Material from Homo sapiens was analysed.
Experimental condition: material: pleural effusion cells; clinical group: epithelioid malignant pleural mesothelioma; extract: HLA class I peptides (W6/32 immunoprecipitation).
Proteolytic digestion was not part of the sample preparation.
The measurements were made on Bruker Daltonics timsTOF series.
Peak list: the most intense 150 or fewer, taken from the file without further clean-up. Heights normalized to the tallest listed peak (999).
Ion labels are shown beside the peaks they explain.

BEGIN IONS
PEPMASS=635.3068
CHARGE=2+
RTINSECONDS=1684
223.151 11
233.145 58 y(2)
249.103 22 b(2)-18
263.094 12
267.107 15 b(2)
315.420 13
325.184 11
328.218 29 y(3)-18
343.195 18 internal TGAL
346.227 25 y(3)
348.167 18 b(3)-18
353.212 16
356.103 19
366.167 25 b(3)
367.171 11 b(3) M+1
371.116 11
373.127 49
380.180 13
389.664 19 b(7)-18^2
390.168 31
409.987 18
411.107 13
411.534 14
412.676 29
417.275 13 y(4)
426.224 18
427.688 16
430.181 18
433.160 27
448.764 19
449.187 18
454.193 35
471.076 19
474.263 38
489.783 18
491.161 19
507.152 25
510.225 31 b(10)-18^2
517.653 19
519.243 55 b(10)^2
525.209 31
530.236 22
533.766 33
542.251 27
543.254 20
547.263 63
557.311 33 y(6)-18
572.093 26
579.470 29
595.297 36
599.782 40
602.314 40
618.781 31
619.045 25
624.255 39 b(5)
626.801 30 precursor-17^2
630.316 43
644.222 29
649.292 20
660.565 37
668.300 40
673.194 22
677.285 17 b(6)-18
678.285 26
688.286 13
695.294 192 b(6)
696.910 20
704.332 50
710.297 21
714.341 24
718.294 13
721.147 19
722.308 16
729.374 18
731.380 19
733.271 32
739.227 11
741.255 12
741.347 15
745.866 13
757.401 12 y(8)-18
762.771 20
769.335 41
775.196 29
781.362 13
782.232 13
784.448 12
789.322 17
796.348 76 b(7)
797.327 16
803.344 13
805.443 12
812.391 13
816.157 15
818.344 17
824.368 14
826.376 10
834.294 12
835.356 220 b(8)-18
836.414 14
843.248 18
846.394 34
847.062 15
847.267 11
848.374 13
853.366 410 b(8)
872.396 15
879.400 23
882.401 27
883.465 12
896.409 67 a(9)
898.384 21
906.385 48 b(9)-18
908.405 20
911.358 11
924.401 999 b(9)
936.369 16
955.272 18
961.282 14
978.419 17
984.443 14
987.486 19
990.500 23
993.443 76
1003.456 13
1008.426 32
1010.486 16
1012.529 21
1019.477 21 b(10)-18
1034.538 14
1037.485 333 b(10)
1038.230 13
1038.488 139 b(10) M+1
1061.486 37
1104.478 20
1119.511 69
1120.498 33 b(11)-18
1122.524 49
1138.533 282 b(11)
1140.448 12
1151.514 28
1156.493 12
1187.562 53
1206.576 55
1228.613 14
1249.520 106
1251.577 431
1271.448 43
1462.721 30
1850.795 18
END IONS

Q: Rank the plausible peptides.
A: HEVEEATGALTL - probable